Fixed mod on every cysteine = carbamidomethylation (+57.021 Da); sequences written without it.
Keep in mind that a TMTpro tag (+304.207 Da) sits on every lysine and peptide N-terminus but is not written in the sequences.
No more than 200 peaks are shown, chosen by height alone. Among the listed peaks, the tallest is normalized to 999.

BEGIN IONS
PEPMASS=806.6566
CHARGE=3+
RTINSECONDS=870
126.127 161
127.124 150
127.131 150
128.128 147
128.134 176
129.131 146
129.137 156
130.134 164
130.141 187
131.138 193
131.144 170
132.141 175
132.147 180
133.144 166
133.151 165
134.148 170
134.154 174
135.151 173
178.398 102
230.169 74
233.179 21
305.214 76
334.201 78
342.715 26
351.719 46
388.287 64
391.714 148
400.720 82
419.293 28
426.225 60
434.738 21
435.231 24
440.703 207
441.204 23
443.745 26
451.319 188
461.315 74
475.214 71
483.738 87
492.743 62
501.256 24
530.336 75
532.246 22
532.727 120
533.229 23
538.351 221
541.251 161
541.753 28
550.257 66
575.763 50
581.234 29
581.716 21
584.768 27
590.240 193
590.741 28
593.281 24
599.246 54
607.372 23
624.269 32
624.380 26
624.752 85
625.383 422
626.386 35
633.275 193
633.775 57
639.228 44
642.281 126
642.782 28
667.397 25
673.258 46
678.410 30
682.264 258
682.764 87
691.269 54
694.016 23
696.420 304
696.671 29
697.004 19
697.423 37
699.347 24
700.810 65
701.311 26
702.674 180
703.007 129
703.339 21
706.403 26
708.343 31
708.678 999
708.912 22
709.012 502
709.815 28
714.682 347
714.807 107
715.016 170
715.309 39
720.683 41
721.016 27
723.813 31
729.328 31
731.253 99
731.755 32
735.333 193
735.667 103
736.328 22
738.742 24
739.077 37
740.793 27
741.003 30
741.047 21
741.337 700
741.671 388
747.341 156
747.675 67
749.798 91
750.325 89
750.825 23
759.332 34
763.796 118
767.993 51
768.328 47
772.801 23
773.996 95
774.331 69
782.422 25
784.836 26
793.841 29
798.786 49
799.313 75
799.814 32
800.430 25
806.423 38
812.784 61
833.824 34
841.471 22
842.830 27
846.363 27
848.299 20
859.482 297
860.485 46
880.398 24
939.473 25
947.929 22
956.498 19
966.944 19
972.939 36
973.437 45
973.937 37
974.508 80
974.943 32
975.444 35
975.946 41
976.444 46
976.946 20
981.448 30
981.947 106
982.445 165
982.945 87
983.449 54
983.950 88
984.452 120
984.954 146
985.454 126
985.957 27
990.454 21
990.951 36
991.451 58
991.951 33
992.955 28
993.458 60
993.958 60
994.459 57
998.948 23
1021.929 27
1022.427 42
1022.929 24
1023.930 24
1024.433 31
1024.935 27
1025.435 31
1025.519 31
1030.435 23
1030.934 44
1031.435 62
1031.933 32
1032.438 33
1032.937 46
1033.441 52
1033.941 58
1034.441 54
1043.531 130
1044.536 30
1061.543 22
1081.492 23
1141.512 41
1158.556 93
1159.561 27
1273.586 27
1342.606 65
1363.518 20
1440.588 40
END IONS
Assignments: y1 +K (451.32), y2 +S (538.35), y3 +S (625.38), y4 +A (696.42), y5 +Y (859.48), y6 +D (974.51), y7 +S(+79.97) (1141.51), b1 +R (461.32), b4 +S(+79.97)HD (880.40), b4^2 (440.70), b6^2 +S(+79.97)D (581.72), b7^2 +D (639.23), y3-H2O (607.37), y4-H2O (678.41), y5-H2O (841.47), y6-H2O (956.50), y7-H3PO4 (1043.53), y8-H3PO4 (1158.56), y9-H3PO4 (1273.59), y10-H3PO4 (1440.59), b2-H3PO4 (530.34), b3-H3PO4 (667.40), b3-H3PO4^2 (334.20), b4-H3PO4 (782.42), b4-H3PO4^2 (391.71), b5-H3PO4^2 (475.21), b6-H3PO4^2 (532.73), b7-H3PO4^2 (590.24), b9-H3PO4^2 (731.25), b10-H3PO4^2 (812.78), b11-H3PO4^2 (848.30), parent-H3PO4^3 (774.00), tag ion (305.21), reporter ion (126.13), reporter ion (127.12), reporter ion (127.13), reporter ion (128.13), reporter ion (128.13), reporter ion (129.13), reporter ion (129.14), reporter ion (130.13), reporter ion (130.14), reporter ion (131.14), reporter ion (131.14), reporter ion (132.14), reporter ion (132.15), reporter ion (133.14), reporter ion (133.15), reporter ion (134.15), reporter ion (134.15), reporter ion (135.15), b4^2 iso1 (441.20), b6-H3PO4^2 iso1 (533.23), b7-H3PO4^2 iso1 (590.74), y3 iso1 (626.39), y4 iso1 (697.42), b9-H3PO4^2 iso1 (731.76), parent-H3PO4^3 iso1 (774.33), y5 iso1 (860.49), y7-H3PO4 iso1 (1044.54), y8-H3PO4 iso1 (1159.56)
Hits:
* RS(+79.97)HDS(+79.97)DDS(+79.97)DYASSK (confident, 99%)
Error: +0.3 ppm
Backbone bonds with an ion: 10 of 13
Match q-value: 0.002
Protein match: G patch domain-containing protein 8 (GPATCH8, Q9UKJ3)
Measured neutral mass: 2416.948 Da

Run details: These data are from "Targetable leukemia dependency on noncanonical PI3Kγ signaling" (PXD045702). Material from Homo sapiens was analysed. Experimental condition: extract: phosphopeptide enrichment (Fe-NTA). Proteins were digested with trypsin. Fragmentation: HCD; instrument: Orbitrap Fusion Lumos.